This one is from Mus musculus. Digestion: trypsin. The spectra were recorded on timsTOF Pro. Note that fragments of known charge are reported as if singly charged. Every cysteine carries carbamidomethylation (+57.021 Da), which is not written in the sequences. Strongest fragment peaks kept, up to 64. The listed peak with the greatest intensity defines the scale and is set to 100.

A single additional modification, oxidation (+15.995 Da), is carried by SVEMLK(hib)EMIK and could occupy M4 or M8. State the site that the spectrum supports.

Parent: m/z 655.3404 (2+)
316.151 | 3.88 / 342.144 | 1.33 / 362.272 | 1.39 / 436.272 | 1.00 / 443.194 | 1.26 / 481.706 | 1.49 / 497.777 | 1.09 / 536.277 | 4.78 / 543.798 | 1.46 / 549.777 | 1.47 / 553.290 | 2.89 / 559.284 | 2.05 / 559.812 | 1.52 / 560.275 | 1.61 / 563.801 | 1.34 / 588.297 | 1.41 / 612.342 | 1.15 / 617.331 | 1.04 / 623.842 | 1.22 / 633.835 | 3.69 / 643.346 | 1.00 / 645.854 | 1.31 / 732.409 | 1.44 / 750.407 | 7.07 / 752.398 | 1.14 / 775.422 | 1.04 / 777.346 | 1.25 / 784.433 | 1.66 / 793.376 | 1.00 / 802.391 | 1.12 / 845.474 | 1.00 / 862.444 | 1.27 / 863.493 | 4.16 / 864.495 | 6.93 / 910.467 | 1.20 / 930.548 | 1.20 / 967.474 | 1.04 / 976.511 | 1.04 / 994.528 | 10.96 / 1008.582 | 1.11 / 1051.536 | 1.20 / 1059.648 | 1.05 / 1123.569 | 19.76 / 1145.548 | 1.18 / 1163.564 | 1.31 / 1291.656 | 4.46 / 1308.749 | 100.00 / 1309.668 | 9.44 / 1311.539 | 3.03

Agreement with y4 at 536.277, y5 at 750.407 and y6 at 863.493 is found for M8 but not for M4. Position of the modification: M8. Written out: SVEMLK(hib)EM(ox)IK.

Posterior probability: 0.90
Fragment matches: 536.28 is y4; 750.41 is y5; 863.49 is y6; 994.53 is y7; 497.78 is y7++; 1123.57 is y8; 316.15 is b3; 560.28 is b5; 1163.56 is b9; 732.41 is y5-H2O; 845.47 is y6-H2O; 976.51 is y7-H2O; 553.29 is y8-H2O++; 1145.55 is b9-H2O; 1309.67 is precursor